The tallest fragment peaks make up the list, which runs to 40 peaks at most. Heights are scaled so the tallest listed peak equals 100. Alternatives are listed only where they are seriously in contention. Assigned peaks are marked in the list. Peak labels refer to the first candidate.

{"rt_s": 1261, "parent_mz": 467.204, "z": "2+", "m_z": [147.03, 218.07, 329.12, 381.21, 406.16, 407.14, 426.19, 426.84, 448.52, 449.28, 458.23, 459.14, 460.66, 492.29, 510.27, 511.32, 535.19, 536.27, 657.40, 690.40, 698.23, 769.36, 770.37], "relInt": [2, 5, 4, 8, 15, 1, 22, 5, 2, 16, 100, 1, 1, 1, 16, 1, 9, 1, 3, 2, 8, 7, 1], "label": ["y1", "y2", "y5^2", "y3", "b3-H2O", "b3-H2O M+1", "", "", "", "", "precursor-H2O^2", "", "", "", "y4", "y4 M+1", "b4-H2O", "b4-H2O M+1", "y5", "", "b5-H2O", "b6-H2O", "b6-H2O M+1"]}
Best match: EFM[Oxidation]EYAK
How sure: 99%
Modifications: oxidation on M3
Molecular formula: C42H60N8O14S
Theoretical neutral mass: 932.3950 Da
Backbone bonds with an ion: 5 of 6
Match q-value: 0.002

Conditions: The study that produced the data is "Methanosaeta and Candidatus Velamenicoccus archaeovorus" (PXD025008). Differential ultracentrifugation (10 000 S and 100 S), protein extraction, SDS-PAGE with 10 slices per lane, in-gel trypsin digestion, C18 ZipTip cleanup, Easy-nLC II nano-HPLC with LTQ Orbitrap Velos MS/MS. Sample details: run type: fraction series; organism: Methanosaeta and Candidatus Velamenicoccus archaeovorus (enrichment culture); material: cells; medium: methanogenic medium with limonene as carbon source; fraction: gel slice 01. Digestion of the proteins employed trypsin. Fragment spectra were generated by CID and measured on LTQ Orbitrap Velos. Expect fragment mass errors of up to 0.5 m/z.